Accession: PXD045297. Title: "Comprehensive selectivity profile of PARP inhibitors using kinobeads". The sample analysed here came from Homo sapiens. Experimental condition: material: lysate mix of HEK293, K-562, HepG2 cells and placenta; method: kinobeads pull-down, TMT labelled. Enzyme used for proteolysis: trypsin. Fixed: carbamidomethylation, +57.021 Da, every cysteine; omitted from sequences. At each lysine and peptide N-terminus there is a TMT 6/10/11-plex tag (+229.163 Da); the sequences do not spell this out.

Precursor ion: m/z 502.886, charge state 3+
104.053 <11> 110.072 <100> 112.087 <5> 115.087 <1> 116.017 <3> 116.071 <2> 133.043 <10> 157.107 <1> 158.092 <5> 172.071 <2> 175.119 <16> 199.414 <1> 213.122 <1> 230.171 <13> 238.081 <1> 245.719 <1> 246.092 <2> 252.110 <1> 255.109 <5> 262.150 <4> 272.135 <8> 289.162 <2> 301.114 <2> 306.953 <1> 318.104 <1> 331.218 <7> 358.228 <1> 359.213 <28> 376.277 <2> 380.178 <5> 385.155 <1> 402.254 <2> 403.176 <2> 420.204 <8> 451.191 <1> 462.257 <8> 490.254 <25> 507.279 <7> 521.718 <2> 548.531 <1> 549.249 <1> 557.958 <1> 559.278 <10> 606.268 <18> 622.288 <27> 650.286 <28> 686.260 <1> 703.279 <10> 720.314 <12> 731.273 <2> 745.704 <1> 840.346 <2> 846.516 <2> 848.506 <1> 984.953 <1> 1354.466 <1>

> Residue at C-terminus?
The residue is arginine (R).

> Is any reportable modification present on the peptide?
Negative.

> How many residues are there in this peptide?
A total of 10 residues.

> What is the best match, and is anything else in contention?
EMCHNGEMNR
Certainty: 99%

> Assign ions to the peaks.
y1 175.119; y2 289.162; y3 420.204; y4 549.249; y5 606.268; y6 720.314; b1 359.213; b2 490.254; b3 650.286; b5(2+) 451.191; y1-H2O 157.107; y1-NH3 158.092; y2-NH3 272.135; y3-NH3 403.176; y6-NH3 703.279; y7-NH3 840.346; a1 331.218; a2 462.257; a3 622.288; NG internal 172.071; MN internal 246.092; HN internal 252.110; NGE internal 301.114; immonium M 104.053; immonium H 110.072; immonium R-NH3 112.087; immonium C(cam) 133.043; intact tag 230.171

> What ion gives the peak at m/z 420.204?
That's y3 at m/z 420.204, in other words the last 3 residues (MNR), charge 1+.

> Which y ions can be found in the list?
y1, y2, y3, y4, y5 and y6.

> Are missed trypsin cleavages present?
None.

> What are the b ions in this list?
b1, b2, b3 and b5.